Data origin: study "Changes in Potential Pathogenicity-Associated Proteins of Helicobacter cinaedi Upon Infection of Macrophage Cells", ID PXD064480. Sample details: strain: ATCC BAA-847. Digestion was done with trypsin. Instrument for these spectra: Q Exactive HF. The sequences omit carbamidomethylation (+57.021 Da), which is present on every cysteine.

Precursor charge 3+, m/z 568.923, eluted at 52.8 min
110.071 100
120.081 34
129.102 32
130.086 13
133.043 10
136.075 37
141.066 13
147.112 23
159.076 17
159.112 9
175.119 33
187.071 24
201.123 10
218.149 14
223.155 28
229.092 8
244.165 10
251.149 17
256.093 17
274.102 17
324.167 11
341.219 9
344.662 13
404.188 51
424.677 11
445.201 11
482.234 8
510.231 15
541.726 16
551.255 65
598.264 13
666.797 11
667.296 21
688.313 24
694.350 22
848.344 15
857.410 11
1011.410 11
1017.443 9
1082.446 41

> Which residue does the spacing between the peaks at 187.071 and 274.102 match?
Peak-to-peak difference 87.031; matches serine (S), residue mass 87.032.

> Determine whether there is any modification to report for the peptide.
None to report.

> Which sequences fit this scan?
GESVHIAYCHFGGDR [99%]

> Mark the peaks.
110.071 = imm(H) | 120.081 = imm(F) | 133.043 = imm(C(cam)) | 136.075 = imm(Y) | 159.076 = a2 | 175.119 = y1 | 187.071 = b2 | 223.155 = internal HI-CO | 251.149 = internal HI | 256.093 = b3-H2O | 274.102 = b3 | 324.167 = internal SVH | 344.662 = y6^2 | 404.188 = y4 | 424.677 = y7^2 | 482.234 = a5 | 510.231 = b5 | 541.726 = y9^2 | 551.255 = y5 | 598.264 = y10^2 | 666.797 = y11^2 | 688.313 = y6 | 694.350 = b7 | 848.344 = y7 | 857.410 = b8 | 1011.410 = y8 | 1017.443 = b9 | 1082.446 = y9

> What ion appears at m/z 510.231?
The signal at m/z 510.231 is annotated b5: the first 5 residues (GESVH), charge 1+.